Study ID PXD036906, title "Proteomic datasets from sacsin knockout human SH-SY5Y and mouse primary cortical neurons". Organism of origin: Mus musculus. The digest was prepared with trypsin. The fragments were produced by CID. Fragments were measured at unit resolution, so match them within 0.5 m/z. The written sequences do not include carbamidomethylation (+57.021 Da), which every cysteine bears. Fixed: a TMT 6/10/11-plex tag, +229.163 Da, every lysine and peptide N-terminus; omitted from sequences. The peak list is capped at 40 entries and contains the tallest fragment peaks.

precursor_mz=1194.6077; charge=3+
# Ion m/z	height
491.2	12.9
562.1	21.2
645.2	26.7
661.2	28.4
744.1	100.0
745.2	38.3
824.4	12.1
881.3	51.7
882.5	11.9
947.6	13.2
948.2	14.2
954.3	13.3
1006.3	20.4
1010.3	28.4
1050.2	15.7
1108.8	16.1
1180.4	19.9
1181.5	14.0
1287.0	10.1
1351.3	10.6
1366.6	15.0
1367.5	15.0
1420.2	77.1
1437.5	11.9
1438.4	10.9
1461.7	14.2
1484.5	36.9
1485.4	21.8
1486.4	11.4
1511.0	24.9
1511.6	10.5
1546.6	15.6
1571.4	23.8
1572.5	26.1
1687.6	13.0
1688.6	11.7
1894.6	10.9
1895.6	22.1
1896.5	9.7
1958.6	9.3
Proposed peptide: DANDVPIQCEISPLISYAGEGLEGYVADK
Posterior probability: 99%
Mods: only the fixed ones
Precursor mass error: -0.0 ppm
Bonds covered: 15 of 28
Organism: Mus musculus
Peak annotations:
491.2	y2
562.1	y3
645.2	b4
661.2	y4
744.1	b5
745.2	b5 isotope
824.4	y5
881.3	y6
882.5	y6 isotope
948.2	b15++ or y16-H2O++
954.3	b7
1006.3	y17++
1010.3	y7
1108.8	b18++
1180.4	y9
1181.5	y9 isotope
1287.0	b22++
1351.3	b23++
1366.6	y11
1367.5	y11 isotope
1420.2	y24++
1437.5	y12
1438.4	y12 isotope
1461.7	b25++
1484.5	b11
1485.4	b11 isotope
1511.0	b26++
1546.6	b27++
1571.4	b12
1572.5	b12 isotope
1687.6	y14
1688.6	y14 isotope
1894.6	b15